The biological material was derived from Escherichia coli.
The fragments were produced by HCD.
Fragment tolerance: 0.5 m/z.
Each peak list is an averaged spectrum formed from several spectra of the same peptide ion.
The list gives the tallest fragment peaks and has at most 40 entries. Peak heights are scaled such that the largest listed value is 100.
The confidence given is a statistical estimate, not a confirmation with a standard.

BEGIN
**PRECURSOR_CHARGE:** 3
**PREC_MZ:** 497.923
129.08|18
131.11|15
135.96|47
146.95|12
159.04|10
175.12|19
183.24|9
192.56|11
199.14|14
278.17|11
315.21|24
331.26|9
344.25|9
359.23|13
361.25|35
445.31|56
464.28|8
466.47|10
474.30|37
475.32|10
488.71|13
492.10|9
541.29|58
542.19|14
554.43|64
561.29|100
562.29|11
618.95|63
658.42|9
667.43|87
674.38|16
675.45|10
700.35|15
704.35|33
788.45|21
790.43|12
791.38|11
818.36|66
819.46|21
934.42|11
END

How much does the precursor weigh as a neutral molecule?
1490.747 Da, calculated as (m/z − 1.00728) × 3.

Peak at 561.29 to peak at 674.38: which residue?
For a gap of 113.09, the match is leucine or isoleucine (L/I), with residue mass 113.08.

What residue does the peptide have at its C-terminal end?
Arginine, symbol R.

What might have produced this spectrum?
RGTPEYNISLGER
Probability: 99%

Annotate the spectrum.
129.08 -> a1+; 135.96 -> Y immonium; 175.12 -> y1+; 315.21 -> b3+; 361.25 -> y3+; 466.47 -> b8++; 474.30 -> y4+; 475.32 -> y4+ 13C; 492.10 -> precursor-H2O+++; 541.29 -> b5+; 542.19 -> b5+ 13C; 561.29 -> y5+; 562.29 -> y5+ 13C; 674.38 -> y6+; 704.35 -> b6+; 788.45 -> y7+; 818.36 -> b7+; 819.46 -> b7+ 13C

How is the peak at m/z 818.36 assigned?
m/z 818.36: b7+, the first 7 residues (RGTPEYN), charge 1+.

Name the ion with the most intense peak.
Peak at m/z 561.29, assigned y5+: the last 5 residues (SLGER), charge 1+.

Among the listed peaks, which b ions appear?
b3, b5, b6, b7 and b8.

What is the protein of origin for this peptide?
Peptidoglycan-associated lipoprotein (pal, P0A912), residues 112 to 124.